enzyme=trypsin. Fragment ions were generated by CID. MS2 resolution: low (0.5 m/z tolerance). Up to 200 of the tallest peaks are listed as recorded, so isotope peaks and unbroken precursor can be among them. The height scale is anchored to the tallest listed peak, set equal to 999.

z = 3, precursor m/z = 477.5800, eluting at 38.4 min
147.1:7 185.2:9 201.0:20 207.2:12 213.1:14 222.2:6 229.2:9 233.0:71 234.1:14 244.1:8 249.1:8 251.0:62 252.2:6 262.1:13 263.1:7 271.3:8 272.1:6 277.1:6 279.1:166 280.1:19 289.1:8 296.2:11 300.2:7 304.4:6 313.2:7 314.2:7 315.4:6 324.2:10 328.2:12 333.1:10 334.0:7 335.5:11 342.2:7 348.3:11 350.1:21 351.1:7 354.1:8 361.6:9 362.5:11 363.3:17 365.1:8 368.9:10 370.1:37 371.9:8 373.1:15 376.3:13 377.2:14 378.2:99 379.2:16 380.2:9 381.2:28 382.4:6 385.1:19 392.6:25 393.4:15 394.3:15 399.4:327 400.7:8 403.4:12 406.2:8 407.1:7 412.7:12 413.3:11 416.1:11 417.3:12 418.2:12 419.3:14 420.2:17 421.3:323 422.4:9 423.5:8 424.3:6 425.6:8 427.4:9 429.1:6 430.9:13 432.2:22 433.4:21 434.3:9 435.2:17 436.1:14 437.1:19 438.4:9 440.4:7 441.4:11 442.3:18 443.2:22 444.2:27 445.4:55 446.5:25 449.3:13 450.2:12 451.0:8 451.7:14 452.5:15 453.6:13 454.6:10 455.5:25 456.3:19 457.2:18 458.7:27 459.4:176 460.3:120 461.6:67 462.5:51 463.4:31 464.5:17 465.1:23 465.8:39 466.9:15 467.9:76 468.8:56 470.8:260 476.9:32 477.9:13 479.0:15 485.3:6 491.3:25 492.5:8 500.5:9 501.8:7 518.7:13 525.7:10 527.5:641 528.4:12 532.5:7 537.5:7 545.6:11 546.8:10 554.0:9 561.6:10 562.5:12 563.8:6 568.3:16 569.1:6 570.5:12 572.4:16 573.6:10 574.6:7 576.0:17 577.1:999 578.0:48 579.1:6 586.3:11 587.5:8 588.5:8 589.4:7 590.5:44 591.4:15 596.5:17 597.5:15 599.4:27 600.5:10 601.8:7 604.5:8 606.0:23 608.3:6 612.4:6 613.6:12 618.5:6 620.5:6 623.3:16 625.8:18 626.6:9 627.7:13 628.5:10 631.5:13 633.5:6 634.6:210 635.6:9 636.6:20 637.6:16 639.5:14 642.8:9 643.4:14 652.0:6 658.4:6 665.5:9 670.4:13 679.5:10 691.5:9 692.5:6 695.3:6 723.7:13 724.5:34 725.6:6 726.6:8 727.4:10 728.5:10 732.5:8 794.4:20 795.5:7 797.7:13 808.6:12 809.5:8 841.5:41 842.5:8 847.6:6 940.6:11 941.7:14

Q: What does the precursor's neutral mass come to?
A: 1429.718 Da; that is (m/z − 1.00728) times 3.

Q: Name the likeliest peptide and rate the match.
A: YDVLVGNAHVTDK (prob. 0.99)

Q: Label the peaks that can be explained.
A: 599.4 -> y5, 841.5 -> y8, 421.3 -> y8(2+), 470.8 -> y9(2+), 527.5 -> y10(2+), 577.1 -> y11(2+), 634.6 -> y12(2+), 279.1 -> b2, 378.2 -> b3, 491.3 -> b4, 590.5 -> b5, 381.2 -> b7(2+), 445.4 -> y4-NH3, 379.2 -> b3 iso1, 591.4 -> b5 iso1, 600.5 -> y5 iso1, 842.5 -> y8 iso1

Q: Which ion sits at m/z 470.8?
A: The identity of the m/z 470.8 peak is y9(2+): the last 9 residues (VGNAHVTDK), charge 2+.

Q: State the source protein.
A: Listeria/Bacterioides repeat-containing protein (SAMN02745229_03511, A0A1M6DFM6, Butyrivibrio fibrisolvens), residues 1391 to 1403.

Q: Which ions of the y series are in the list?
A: y5, y8, y9, y10, y11 and y12.

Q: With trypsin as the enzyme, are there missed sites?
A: It has none.